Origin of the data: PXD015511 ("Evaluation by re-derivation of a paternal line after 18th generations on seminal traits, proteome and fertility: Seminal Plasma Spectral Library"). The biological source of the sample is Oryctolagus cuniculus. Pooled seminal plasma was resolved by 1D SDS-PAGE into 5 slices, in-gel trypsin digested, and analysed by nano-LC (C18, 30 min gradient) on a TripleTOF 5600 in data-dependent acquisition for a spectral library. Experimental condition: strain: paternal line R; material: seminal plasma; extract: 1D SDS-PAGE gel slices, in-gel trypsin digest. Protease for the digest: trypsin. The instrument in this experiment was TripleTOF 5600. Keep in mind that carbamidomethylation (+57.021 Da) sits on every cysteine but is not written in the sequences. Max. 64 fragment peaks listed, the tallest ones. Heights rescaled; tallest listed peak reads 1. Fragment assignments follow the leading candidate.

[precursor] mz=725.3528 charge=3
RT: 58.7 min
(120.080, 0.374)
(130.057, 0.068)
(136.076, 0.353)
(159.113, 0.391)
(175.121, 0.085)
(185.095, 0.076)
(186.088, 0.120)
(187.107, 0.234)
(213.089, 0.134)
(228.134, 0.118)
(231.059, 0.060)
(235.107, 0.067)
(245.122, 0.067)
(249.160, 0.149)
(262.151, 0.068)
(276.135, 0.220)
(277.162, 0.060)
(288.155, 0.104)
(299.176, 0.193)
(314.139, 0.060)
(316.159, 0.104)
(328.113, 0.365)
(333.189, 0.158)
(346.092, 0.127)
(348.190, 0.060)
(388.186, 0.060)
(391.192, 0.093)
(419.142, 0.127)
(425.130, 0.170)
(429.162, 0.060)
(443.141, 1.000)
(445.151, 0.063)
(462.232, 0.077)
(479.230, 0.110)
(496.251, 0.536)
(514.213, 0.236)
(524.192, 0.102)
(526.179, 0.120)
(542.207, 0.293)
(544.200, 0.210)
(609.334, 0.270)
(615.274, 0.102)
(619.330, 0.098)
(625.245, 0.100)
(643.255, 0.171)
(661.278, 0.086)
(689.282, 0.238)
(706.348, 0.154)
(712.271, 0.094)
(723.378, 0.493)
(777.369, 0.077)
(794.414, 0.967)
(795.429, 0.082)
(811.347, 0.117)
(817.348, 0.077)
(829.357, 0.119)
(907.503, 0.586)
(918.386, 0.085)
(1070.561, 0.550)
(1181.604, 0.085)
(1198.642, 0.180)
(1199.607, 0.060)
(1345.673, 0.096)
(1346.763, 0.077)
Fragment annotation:
* 175.121 = y1 +R
* 262.151 = y2 +S
* 333.189 = y3 +A
* 496.251 = y4 +Y
* 609.334 = y5 +I
* 723.378 = y6 +N
* 794.414 = y7 +A
* 907.503 = y8 +L
* 1070.561 = y9 +Y
* 1345.673 = y11 +FQ
* 187.107 = b2 +SV
* 288.155 = b3 +T
* 829.357 = b8
* 245.122 = y2-NH3
* 316.159 = y3-NH3
* 479.230 = y4-NH3
* 706.348 = y6-NH3
* 1181.604 = y10-NH3
* 712.271 = b7-H2O
* 811.347 = b8-H2O
* 159.113 = a2
* 186.088 = int(AN)
* 213.089 = int(PD)
* 228.134 = int(NI)
* 231.059 = int(DD)
* 235.107 = int(YA)
* 276.135 = int(FQ)
* 328.113 = int(PDD)
* 348.190 = int(YLA)
* 429.162 = int(TPDD)
* 443.141 = int(PDDD)
* 462.232 = int(YLAN)
* 542.207 = int(PDDDV)
* 689.282 = int(PDDDVF)
* 120.080 = F immonium
* 136.076 = Y immonium
Peptide call: SVTPDDDVFQYLANIYASR, probability 99%
Modifications: none
Precursor error: +1.7 ppm
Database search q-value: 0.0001
Protein match: Carboxypeptidase M (CPM, G1U245)
Location: 221-239
Protein's organism: Oryctolagus cuniculus